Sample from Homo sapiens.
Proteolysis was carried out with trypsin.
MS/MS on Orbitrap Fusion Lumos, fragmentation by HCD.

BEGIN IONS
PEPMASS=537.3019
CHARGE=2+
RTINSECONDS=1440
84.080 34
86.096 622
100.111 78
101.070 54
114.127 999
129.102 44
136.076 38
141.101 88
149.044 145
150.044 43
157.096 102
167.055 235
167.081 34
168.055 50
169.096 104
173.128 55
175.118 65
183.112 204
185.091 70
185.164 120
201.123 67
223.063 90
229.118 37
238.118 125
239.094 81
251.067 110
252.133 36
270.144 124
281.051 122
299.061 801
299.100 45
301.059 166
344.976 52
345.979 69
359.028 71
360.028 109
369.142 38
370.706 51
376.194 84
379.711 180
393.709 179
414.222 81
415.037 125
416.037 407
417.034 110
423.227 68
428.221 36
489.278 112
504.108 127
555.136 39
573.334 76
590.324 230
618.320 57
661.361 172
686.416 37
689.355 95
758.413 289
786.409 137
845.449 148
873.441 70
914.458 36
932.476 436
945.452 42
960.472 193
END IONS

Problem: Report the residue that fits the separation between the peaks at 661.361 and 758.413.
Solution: gap=97.052; residue=proline (P); residue mass=97.053

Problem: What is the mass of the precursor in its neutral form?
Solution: The expression (m/z − 1.00728) × 2 evaluates to 1072.589 Da.

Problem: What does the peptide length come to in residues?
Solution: Peptide length = 10 residues.

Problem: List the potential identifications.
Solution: (+28.03)-LSSPATLNSR
Match probability: 90%
Close rivals: none in contention

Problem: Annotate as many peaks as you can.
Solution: 114.127 -> a1, 86.096 -> imm L/I, 932.476 -> y9, 758.413 -> y7, 590.324 -> y5, 379.711 -> y7^2, 661.361 -> y6, 845.449 -> y8, 270.144 -> internal PAT, 489.278 -> y4, 376.194 -> y3, 414.222 -> y8-H2O^2, 423.227 -> y8^2, 175.118 -> y1, 370.706 -> y7-H2O^2, 252.133 -> internal PAT-H2O

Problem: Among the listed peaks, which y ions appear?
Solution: y1, y3, y4, y5, y6, y7, y8 and y9.

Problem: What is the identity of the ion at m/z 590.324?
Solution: Ion: y5. m/z: 590.324. Corresponds to the last 5 residues (TLNSR), charge 1+.